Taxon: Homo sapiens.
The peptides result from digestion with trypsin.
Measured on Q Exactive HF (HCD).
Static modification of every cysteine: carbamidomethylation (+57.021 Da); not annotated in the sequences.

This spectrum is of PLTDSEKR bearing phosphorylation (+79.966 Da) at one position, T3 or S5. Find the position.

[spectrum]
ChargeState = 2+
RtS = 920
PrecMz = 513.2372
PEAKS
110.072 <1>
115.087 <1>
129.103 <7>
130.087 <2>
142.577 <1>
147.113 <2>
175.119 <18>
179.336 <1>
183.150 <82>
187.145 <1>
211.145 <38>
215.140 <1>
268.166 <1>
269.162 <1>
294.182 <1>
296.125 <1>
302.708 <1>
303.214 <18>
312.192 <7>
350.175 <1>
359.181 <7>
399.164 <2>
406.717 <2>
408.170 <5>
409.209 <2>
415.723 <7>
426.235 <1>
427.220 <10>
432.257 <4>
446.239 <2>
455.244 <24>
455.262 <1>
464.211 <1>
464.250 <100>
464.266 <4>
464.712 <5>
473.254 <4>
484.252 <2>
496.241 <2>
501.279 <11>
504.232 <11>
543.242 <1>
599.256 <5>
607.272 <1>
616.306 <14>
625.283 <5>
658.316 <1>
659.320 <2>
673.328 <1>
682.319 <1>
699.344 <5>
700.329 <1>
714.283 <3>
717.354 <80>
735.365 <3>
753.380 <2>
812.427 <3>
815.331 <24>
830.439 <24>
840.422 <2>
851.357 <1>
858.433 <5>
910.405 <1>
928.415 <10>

With the modification at S5, the peptide reads PLTDS[+79.9663]EKR. With the modification on S5 there is a fit to b3 at 312.192, b4 at 427.220 and y4 at 599.256; with it on T3 there is not.

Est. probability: 0.99
Fragment matches: [(464.250, "parent-H3PO4(2+)"), (183.150, "a2"), (717.354, "y6-H3PO4"), (211.145, "b2"), (830.439, "y7-H3PO4"), (815.331, "y6"), (175.119, "y1"), (303.214, "y2"), (616.306, "y5-H3PO4"), (504.232, "parent-H2O(2+)"), (501.279, "y4-H3PO4"), (427.220, "b4"), (928.415, "y7"), (415.723, "y7-H3PO4(2+)"), (359.181, "y6-H3PO4(2+)"), (312.192, "b3"), (464.712, "y7(2+)"), (625.283, "b6-H3PO4"), (599.256, "y4"), (408.170, "y6(2+)"), (432.257, "y3"), (714.283, "y5"), (753.380, "b7-H3PO4"), (399.164, "y6-H2O(2+)"), (409.209, "b4-H2O"), (496.241, "b5-H3PO4"), (851.357, "b7"), (910.405, "y7-H2O"), (215.140, "internal LT"), (294.182, "b3-H2O"), (187.145, "internal LT-CO")]